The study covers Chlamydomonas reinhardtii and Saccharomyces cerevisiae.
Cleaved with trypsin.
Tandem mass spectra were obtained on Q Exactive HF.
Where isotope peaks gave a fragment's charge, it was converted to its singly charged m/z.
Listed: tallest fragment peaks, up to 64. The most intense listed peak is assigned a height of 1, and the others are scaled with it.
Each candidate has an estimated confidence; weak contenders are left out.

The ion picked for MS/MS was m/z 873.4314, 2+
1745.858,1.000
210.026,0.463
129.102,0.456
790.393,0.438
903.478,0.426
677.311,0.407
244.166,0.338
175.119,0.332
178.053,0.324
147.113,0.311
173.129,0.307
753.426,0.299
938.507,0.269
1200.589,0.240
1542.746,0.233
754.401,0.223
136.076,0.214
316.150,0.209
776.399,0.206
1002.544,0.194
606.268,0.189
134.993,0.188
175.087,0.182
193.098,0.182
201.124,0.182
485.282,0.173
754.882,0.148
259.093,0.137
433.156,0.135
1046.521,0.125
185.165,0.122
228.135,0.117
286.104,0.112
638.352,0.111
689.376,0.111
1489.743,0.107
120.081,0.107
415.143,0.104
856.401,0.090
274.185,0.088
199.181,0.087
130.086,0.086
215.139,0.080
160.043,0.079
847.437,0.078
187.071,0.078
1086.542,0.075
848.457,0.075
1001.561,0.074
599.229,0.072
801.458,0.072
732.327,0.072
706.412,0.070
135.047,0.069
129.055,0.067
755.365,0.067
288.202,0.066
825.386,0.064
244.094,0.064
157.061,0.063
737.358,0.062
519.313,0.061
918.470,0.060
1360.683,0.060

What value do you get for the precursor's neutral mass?
It is 1744.848 Da, since (m/z − 1.00728) × 2 gives that value.

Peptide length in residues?
16 amino acid residues.

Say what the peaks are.
ion	m/z
y1-H2O	129.102
y1-NH3	130.086
y1	147.113
a2	173.129
b2	201.124
b3	316.150
b6-NH3	599.229
y5	606.268
y6	677.311
y7	790.393
y8	903.478
y9	1002.544
p	1745.858

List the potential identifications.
{"SLDANDQVIIASENEK": "99%"}